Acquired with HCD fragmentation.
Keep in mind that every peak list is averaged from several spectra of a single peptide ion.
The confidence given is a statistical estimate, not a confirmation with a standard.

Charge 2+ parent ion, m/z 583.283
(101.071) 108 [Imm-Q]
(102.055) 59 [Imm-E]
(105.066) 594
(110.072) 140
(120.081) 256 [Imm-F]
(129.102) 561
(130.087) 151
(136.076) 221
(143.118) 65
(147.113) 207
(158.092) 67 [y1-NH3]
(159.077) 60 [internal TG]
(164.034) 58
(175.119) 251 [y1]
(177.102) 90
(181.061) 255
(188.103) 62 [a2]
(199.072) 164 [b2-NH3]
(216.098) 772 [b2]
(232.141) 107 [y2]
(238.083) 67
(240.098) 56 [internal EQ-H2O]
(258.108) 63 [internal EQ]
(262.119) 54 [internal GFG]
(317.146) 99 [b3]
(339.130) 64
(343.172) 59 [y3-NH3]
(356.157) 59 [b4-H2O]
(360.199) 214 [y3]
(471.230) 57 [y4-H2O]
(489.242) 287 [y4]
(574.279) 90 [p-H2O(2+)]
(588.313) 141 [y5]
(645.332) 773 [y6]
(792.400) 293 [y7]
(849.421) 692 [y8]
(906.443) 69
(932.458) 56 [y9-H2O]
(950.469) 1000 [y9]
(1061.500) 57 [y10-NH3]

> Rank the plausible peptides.
SQTGFGVEQGR
How sure: 0.99

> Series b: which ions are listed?
b2 and b3.

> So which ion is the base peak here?
Assignment for m/z 950.469: y9, i.e. the last 9 residues (TGFGVEQGR), charge 1+.

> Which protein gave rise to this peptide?
Cation/acetate symporter ActP (actP, P32705), residues 537 to 547.

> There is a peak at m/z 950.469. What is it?
The m/z 950.469 peak is y9, meaning the last 9 residues (TGFGVEQGR), charge 1+.